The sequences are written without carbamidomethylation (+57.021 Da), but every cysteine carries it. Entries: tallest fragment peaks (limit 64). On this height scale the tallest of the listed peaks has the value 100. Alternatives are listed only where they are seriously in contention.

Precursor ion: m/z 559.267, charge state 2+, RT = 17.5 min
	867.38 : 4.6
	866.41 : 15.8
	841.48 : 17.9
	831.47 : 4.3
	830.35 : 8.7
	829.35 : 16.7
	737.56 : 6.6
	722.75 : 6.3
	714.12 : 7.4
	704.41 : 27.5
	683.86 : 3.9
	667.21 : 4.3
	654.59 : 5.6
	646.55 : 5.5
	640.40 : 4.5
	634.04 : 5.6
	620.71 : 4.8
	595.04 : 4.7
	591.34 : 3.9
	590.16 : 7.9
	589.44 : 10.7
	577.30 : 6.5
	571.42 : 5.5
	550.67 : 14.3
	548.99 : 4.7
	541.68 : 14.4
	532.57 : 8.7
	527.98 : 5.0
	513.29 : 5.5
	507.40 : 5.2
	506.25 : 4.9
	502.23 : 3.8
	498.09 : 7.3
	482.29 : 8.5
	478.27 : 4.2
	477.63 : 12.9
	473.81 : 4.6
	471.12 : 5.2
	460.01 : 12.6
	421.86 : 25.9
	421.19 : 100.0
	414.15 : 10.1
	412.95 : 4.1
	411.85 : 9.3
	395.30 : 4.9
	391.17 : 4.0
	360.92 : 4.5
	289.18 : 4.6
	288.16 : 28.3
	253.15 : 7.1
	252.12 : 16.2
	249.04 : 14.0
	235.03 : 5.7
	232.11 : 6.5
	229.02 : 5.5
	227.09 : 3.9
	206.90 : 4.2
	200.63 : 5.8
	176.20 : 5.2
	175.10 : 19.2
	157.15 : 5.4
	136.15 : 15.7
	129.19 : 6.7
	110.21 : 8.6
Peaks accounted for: 110.21 H immonium, 157.15 y(1)-H2O, 175.10 y(1), 249.04 a(2), 414.15 b(3), 421.19 y(7)++, 477.63 y(8)++, 571.42 y(5)-H2O, 589.44 y(5), 640.40 b(5)-H2O, 704.41 y(6), 841.48 y(7)
Proposed peptide: YLHDEVADR
Posterior probability: 0.99
Mods: none; Monoisotopic mass: 1116.5200 Da; Bond coverage: 5 of 8

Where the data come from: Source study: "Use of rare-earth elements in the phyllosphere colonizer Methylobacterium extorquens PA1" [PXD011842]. Sample from Methylorubrum extorquens PA1. Conditions of this sample: strain: PA1; material: bacterial cells. The enzyme used for digestion was trypsin. Measured on Orbitrap Fusion (HCD). Low-resolution MS/MS; allow 0.5 m/z on fragment masses.